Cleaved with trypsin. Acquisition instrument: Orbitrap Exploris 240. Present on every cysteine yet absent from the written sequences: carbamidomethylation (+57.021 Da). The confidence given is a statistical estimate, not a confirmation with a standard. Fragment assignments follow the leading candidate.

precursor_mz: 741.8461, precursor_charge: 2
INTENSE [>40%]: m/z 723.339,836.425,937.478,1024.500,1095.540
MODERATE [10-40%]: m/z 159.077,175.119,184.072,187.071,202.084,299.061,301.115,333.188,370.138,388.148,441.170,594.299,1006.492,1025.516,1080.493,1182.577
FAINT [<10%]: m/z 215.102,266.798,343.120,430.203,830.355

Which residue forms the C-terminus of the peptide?
Arginine, i.e. R.

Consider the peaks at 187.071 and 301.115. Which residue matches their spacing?
The residue matching the gap of 114.044 is asparagine (N), residue mass 114.043.

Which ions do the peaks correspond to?
mz,ion
175.119,y1
333.188,y3
594.299,y5
723.339,y6
836.425,y7
937.478,y8
1024.500,y9
1095.540,y10
1182.577,y11
187.071,b2
301.115,b3
388.148,b4
430.203,y4-NH3
1006.492,y9-H2O
370.138,b4-H2O
441.170,b5-H2O
159.077,a2
184.072,internal-NS-H2O
202.084,internal-NS

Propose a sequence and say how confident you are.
{"DANSASTLEFNSAR": "99%"}